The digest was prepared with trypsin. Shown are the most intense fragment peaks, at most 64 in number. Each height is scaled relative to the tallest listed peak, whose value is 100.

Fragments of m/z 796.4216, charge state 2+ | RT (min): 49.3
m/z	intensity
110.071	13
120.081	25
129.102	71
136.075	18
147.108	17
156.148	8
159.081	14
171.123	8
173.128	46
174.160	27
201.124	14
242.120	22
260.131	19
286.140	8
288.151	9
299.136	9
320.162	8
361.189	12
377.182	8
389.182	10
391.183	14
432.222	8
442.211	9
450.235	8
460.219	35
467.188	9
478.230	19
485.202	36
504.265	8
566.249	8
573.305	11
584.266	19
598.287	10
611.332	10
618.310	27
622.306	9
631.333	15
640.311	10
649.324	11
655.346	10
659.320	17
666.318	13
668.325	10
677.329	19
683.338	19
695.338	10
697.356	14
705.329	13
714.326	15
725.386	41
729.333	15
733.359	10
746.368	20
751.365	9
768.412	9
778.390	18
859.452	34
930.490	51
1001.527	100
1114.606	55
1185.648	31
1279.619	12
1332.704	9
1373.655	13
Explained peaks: y_3 +DEK 391.18, y_4 +I 504.27, y_5 +N 618.31, y_6 +Q 746.37, y_7 +L 859.45, y_8 +A 930.49, y_9 +A 1001.53, y_10 +I 1114.61, y_11 +A 1185.65, y_12 +F 1332.70, b_5 478.23, y_1-H2O 129.10, b_4-H2O 389.18, b_5-H2O 460.22, b_6-H2O 573.31, a_5 450.24, internal TFA 320.16, internal GTFA 377.18, imm. F 120.08
Peptide call: TGTFAIAALQNIDEK
Confidence: near certain, 99%
Share of listed intensity explained: 45%
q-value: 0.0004
Stretches of unproven order: T1-T3, D13-K15